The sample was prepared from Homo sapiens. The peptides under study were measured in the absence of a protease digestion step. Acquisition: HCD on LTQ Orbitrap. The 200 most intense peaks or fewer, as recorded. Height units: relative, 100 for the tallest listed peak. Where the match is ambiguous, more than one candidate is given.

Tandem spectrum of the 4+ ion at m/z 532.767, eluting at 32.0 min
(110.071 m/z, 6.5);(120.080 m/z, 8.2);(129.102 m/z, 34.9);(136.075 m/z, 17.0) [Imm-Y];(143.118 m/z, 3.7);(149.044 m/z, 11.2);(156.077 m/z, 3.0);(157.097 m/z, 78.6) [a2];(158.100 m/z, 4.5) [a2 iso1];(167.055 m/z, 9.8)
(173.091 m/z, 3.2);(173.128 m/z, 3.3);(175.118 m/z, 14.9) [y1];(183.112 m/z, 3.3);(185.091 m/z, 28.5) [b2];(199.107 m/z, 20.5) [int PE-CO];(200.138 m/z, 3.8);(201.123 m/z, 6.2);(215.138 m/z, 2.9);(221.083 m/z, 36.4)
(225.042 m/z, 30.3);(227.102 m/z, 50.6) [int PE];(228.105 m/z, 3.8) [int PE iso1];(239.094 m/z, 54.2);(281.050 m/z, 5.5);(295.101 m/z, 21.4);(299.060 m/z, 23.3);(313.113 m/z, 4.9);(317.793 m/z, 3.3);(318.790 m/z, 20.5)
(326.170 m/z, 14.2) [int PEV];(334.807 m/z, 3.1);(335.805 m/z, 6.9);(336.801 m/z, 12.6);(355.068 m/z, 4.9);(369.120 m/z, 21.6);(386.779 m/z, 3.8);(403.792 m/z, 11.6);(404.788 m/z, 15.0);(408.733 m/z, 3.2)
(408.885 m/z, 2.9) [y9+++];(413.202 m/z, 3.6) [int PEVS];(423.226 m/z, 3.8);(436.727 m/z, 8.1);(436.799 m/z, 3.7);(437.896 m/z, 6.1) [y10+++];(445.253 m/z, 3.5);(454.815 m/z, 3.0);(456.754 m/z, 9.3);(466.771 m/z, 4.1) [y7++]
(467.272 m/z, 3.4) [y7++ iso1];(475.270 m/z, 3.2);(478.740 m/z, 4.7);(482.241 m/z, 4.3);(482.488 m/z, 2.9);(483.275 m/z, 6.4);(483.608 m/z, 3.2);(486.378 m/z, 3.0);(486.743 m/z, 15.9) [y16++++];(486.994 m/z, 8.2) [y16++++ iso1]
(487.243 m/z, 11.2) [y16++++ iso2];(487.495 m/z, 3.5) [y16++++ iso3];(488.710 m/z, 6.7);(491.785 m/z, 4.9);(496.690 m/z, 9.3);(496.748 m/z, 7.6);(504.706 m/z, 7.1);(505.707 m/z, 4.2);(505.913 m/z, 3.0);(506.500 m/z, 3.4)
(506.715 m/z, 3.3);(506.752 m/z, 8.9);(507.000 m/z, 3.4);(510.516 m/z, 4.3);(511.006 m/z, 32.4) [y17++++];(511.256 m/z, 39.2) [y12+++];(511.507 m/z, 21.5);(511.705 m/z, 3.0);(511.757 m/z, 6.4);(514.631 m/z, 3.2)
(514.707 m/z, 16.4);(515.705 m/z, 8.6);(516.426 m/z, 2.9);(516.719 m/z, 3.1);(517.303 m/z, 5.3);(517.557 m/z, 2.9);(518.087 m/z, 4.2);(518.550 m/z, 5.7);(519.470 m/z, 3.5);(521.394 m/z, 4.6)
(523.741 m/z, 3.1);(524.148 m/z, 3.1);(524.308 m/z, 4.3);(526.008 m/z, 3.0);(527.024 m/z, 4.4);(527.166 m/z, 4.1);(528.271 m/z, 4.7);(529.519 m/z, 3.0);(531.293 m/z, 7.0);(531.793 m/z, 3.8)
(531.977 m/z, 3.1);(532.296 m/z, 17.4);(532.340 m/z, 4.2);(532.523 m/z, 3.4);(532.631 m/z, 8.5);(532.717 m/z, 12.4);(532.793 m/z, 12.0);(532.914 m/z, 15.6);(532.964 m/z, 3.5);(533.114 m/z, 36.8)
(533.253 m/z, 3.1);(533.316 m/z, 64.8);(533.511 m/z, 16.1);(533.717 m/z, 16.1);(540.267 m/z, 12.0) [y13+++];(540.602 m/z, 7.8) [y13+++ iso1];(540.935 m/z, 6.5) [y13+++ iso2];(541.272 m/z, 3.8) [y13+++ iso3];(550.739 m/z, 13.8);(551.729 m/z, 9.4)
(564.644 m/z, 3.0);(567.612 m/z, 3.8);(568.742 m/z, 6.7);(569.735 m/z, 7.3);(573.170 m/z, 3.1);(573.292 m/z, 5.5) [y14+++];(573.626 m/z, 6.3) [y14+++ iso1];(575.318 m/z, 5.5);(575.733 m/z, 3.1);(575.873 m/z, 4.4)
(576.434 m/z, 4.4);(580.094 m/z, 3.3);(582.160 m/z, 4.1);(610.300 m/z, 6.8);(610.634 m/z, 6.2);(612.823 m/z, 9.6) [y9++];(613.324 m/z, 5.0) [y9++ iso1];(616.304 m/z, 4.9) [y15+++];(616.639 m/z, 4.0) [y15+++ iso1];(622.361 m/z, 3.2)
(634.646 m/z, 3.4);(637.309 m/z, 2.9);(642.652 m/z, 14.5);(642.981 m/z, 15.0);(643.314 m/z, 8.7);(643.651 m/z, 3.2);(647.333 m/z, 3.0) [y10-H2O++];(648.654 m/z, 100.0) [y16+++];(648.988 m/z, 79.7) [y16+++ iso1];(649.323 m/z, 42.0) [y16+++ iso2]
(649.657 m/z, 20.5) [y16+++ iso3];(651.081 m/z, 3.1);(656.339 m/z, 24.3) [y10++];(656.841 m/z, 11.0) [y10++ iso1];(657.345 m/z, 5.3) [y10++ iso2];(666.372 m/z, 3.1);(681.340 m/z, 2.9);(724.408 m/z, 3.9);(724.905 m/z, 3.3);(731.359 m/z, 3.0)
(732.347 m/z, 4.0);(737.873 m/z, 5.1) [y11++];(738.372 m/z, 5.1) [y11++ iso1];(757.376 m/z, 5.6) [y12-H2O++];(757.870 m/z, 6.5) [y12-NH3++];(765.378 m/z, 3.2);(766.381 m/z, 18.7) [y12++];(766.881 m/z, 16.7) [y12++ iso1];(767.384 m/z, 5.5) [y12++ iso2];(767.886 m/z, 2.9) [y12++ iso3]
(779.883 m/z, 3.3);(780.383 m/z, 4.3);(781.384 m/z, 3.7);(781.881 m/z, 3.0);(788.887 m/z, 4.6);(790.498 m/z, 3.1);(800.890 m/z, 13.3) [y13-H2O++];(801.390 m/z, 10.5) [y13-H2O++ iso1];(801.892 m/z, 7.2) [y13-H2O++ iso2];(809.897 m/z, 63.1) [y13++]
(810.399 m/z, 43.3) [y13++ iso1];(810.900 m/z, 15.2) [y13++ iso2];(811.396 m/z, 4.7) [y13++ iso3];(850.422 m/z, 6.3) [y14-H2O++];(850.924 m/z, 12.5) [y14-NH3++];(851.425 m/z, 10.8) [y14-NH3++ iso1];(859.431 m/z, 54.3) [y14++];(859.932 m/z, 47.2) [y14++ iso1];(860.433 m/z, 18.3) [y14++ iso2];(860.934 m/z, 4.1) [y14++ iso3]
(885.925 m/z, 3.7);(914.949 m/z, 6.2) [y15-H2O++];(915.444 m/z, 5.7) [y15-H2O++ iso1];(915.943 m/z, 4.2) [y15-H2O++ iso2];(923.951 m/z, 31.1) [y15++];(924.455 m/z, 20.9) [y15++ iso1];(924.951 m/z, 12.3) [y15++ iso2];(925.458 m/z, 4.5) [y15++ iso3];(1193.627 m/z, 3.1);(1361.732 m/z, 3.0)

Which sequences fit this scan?
SPPEVSGYSYEKTERSRR
Confidence: confident